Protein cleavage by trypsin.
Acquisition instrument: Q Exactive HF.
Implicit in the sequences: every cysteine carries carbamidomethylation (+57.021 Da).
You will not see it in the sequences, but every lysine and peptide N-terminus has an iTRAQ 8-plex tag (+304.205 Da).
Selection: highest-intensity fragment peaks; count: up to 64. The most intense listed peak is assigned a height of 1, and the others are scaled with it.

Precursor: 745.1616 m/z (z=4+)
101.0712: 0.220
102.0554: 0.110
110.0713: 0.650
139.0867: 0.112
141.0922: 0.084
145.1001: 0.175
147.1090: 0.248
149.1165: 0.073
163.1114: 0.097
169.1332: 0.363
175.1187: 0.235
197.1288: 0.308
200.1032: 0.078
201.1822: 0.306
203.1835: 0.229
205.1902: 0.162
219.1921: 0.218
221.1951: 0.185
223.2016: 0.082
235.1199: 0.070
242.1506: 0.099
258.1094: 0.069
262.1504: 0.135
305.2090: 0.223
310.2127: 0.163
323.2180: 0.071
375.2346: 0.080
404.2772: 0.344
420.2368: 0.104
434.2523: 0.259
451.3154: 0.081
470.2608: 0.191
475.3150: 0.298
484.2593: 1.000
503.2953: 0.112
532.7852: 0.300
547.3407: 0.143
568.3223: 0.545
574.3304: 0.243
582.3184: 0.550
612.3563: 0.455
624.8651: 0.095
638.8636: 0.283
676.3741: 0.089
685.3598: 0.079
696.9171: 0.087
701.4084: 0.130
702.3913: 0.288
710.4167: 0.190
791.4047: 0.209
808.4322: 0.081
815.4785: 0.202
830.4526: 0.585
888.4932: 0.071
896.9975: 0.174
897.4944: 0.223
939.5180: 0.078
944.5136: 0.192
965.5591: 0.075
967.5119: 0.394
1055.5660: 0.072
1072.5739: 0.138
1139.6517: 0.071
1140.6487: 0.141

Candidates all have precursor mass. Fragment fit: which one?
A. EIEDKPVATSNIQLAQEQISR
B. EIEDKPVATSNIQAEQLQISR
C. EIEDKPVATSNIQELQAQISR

C. Matched b and y ion counts: 13 for A, 13 for B and 16 for C.

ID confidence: high, 99%
Peak annotations: 175.1187 y1; 262.1504 y2; 375.2346 y3; 503.2953 y4; 574.3304 y5; 702.3913 y6; 815.4785 y7; 944.5136 y8; 1072.5739 y9; 434.2523 b1; 547.3407 b2; 676.3741 b3; 791.4047 b4; 612.3563 b5++; 710.4167 b7++; 896.9975 b11++; 685.3598 y6-NH3; 701.4084 b7-H2O++; 888.4932 b11-NH3++; 101.0712 Q immonium; 102.0554 E immonium; 897.4944 b11++ 13C